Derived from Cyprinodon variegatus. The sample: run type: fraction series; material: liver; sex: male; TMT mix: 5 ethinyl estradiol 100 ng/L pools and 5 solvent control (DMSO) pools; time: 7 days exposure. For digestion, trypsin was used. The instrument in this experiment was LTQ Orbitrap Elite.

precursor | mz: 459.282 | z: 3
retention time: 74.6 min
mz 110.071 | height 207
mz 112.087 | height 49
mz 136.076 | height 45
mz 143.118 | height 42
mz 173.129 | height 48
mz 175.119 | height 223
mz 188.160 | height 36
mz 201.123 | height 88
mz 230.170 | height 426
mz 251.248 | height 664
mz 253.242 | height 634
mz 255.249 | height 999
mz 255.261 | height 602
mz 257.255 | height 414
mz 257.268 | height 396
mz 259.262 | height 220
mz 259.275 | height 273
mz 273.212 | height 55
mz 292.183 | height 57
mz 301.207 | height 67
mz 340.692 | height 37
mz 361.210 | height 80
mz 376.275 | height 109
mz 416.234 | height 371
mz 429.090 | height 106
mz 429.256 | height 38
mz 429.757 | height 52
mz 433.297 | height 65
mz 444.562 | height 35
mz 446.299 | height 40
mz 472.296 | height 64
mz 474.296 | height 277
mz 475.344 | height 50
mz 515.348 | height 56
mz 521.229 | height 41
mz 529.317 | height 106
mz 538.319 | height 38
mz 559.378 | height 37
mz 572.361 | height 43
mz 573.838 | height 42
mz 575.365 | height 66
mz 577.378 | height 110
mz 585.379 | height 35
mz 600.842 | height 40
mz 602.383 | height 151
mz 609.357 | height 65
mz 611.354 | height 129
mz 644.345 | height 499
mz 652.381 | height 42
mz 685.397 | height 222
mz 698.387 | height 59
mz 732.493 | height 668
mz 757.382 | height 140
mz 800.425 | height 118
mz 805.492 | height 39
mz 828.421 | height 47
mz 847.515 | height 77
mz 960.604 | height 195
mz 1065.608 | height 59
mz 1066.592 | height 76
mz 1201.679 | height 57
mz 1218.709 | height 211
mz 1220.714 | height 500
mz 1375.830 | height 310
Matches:
* (+229.16)-ADIDLSK(+229.16)R (prob. 99%)
Modifications: a TMT 6/10/11-plex tag on the N-terminus and a TMT 6/10/11-plex tag on K7 | Monoisotopic mass: 1374.8237 Da | Share of listed intensity explained: 30% | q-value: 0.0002 | Organism: Cyprinodon variegatus
Marked peaks:
immonium R-NH3	112.087
y1	175.119
whole tag	230.170
a1	273.212
b1	301.207
b2	416.234
y6-NH3++	472.296
y2-NH3	515.348
b3	529.317
y7++	538.319
y3-NH3	602.383
b4	644.345
y4	732.493
y5	847.515
y6	960.604
prec	1375.830